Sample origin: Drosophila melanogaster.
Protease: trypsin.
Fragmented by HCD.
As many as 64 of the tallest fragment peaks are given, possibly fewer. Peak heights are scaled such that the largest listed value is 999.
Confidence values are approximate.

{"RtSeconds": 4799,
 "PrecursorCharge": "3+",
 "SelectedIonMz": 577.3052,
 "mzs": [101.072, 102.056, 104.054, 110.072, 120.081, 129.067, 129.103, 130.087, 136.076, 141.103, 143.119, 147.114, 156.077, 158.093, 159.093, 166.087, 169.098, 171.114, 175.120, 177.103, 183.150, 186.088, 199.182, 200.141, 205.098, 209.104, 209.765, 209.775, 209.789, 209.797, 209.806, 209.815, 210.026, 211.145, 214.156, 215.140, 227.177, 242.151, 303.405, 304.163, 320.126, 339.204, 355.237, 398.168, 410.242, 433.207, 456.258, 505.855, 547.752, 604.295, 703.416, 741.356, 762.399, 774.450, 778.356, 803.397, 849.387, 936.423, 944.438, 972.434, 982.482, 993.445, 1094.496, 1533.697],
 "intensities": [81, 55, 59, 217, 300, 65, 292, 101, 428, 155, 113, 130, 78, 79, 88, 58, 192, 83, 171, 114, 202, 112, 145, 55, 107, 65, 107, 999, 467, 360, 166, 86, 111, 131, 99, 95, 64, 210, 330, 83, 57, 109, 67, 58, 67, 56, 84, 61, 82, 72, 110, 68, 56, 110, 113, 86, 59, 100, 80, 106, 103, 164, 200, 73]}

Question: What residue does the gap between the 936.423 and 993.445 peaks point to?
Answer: That is a gap of 57.022, so it matches glycine (G) (residue mass 57.021).

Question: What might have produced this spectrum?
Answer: APIQIITGSAGC(cam)KEER (very high)

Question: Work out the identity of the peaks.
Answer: 1094.50 y_10+, 169.10 b_2+, 175.12 y_1+, 993.45 y_9+, 141.10 a_2+, 778.36 y_6+, 936.42 y_8+, 304.16 y_2+, 547.75 y_10++, 101.07 immonium Q, 158.09 y_1-NH3+, 604.30 y_11++, 410.24 b_4+, 849.39 y_7+, 433.21 y_3+, 102.06 immonium E

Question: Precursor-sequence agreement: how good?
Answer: The m/z calculates to 577.3016, so the error is +6.3 ppm.

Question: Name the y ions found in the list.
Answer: y1, y2, y3, y6, y7, y8, y9, y10 and y11.

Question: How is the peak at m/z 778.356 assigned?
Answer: The ion y_6+ gives the peak at m/z 778.356; it corresponds to the last 6 residues (GCKEER), charge 1+.

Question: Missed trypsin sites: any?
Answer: 1: after K13.